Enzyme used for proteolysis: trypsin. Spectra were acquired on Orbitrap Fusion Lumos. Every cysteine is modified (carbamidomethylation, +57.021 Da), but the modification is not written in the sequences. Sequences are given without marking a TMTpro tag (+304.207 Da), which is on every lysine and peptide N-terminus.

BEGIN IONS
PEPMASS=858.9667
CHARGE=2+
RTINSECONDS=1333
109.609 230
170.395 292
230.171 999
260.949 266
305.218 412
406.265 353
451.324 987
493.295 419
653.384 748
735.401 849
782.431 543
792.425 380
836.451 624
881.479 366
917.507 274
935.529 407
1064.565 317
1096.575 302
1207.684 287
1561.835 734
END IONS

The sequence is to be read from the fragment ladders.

With m/z 858.9667 and charge 2+, the precursor has a neutral mass of 1715.919 Da.

Reading from the C-terminal end, the y series starts at water plus a proton (19.018):
y1 451.324: +432.306 = K(+304.21)
y3 653.384: +202.060 = a gap that may be A + M, or D + S (this step gives no order)
y4 782.431: +129.047 = E
y? 1096.575: +314.144 = a gap that may be Q + W (this step gives no order)
Beyond the last y ion, up to the whole peptide (MH+): 620.35 = a gap that may be C(+57.02) + R, after taking off the terminal +304.21 (this step gives no order)

b series (read from the N-terminus; start 1.007, a proton):
b1 406.265: +405.258 = T with the terminal +304.21
b2 493.295: +87.030 = S
b4 735.401: +242.106 = a gap that may be N + Q (this step gives no order)
b5 836.451: +101.050 = T
b6 935.529: +99.078 = V
b7 1064.565: +129.036 = E
MH+ - H2O - last b ion: 634.35 = an open gap

Joining the ladders at b 493.295 and y 1096.575: 128.06 = Q
Joining the ladders at b 735.401 and y 1096.575: 114.04 = N

These singly charged ions give only part of the sequence: TSQNTVE[202.060]K.

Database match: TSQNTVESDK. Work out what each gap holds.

- SD: calculated 202.059, observed 202.060
Whole peptide: calculated 1715.919 Da, measured 1715.919.

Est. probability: 99%
Ions assigned: y1 451.324 | b4 735.401 | y3 653.384 | b5 836.451 | y4 782.431 | b2 493.295 | tag ion 305.218 | b6 935.529 | b1 406.265 | b7 1064.565 | y7 1096.575 | b6-H2O 917.507